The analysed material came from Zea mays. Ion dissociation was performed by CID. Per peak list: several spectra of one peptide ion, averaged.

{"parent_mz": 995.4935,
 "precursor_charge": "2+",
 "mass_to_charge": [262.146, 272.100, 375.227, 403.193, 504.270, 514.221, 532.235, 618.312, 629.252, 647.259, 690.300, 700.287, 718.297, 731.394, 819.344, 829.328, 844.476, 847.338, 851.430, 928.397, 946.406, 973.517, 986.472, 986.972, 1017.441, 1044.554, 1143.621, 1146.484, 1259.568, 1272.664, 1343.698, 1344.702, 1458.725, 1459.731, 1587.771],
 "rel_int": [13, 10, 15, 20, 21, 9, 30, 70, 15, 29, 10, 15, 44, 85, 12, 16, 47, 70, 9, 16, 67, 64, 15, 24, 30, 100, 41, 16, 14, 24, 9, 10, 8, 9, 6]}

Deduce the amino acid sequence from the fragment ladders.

The 2+ precursor ion, m/z 995.4935, has neutral mass 1988.972 Da.

y series, read from the C-terminus, starting from water plus a proton (19.018):
y2 262.146: +243.128 = a mass that would fit D + K, or R + S
y3 375.227: +113.081 = L/I
y4 504.270: +129.043 = E
y5 618.312: +114.042 = N
y6 731.394: +113.082 = L/I
y7 844.476: +113.082 = L/I
y8 973.517: +129.041 = E
y9 1044.554: +71.037 = A
y10 1143.621: +99.067 = V
y11 1272.664: +129.043 = E
y12 1343.698: +71.034 = A
y13 1458.725: +115.027 = D
y14 1587.771: +129.046 = E
From the end of the y ladder to the whole peptide (MH+): 402.21 = unidentified residues

b ions: N-terminus first, starting mass one proton (1.007):
b ion 403.193: +402.186 = unidentified residues
b ion 532.235: +129.042 = E
b ion 647.259: +115.024 = D
b ion 718.297: +71.038 = A
b ion 847.338: +129.041 = E
b ion 946.406: +99.068 = V
b ion 1017.441: +71.035 = A
b ion 1146.484: +129.043 = E
b ion 1259.568: +113.084 = L/I

These singly charged ions give only part of the sequence: <402.186>EDAEVAELLNEL<243.128>. Leu and Ile weigh the same, so both are written L.

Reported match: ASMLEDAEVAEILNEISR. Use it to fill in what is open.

The gap of 402.186 is ASML, calculated 402.194.
The gap of 243.128 is SR, calculated 243.133.
The peptide's calculated mass is 1988.972 Da.

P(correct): 0.99
Annotation: 262.146 y2, 272.100 b3-18, 375.227 y3, 403.193 b4, 504.270 y4, 514.221 b5-18, 532.235 b5, 618.312 y5, 629.252 b6-18, 647.259 b6, 690.300 a7, 700.287 b7-18, 718.297 b7, 731.394 y6, 819.344 a8, 829.328 b8-18, 844.476 y7, 847.338 b8, 928.397 b9-18, 946.406 b9, 973.517 y8, 986.472 p-18^2, 986.972 p-17^2, 1017.441 b10, 1044.554 y9, 1143.621 y10, 1146.484 b11, 1259.568 b12, 1272.664 y11, 1343.698 y12, 1344.702 y12+i, 1458.725 y13, 1459.731 y13+i, 1587.771 y14